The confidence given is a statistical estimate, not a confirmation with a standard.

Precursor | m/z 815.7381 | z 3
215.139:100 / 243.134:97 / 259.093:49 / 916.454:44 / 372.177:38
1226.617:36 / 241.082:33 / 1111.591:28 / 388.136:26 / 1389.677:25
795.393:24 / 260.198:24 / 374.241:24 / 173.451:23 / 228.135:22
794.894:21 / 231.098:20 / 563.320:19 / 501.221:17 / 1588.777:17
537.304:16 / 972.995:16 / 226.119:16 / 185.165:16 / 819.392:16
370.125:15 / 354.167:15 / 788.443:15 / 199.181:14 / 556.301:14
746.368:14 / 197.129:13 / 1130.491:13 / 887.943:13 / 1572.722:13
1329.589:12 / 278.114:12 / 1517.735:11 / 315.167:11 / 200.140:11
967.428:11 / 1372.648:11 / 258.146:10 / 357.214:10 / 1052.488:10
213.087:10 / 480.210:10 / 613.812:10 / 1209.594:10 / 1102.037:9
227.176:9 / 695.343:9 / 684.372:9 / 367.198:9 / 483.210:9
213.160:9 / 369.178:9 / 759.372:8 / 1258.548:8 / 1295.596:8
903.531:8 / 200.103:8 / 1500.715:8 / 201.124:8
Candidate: IEEELGSVAQYN[Deamidated]GRDVFYNIK
Confidence in the match: high
Modifications: deamidation on N12
Molecular formula: C109H165N27O37
Monoisotopic mass: 2444.1860 Da
Precursor mass error: +2.7 ppm
Matched intensity: 75%
Cleavages seen: 14 of 20
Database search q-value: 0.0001
Organism: Fusobacterium nucleatum
Observed mass: 2444.192 Da
Annotation: 200.103 internal AQ; 200.140 internal NI-CO; 215.139 a2; 228.135 internal NI; 231.098 internal EE-CO; 241.082 internal EE-H2O; 243.134 b2; 258.146 internal LGS; 259.093 internal EE; 260.198 y2; 278.114 internal YN; 315.167 internal GSVA; 354.167 b3-H2O; 357.214 y3-NH3; 370.125 internal EEE-H2O; 372.177 b3; 374.241 y3; 388.136 internal EEE; 483.210 b4-H2O; 501.221 b4; 537.304 y4; 556.301 y9++; 613.812 y10++; 684.372 y5; 695.343 y11++; 759.372 y12++; 794.894 y13++; 795.393 y13++ M+1; 887.943 y15++; 916.454 y16++; 972.995 y17++; 1102.037 y19++; 1111.591 y9; 1209.594 y10-NH3; 1226.617 y10; 1372.648 y11-NH3; 1389.677 y11; 1500.715 y12-NH3; 1517.735 y12; 1588.777 y13

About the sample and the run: This one is from Fusobacterium nucleatum subsp. nucleatum ATCC 23726. Sample details: strain: ATCC 23726; material: cells; genome: NZ_CP028109.1. Cleavage enzyme: trypsin. Mass spectrometer: Orbitrap Fusion. Fragmentation method: HCD.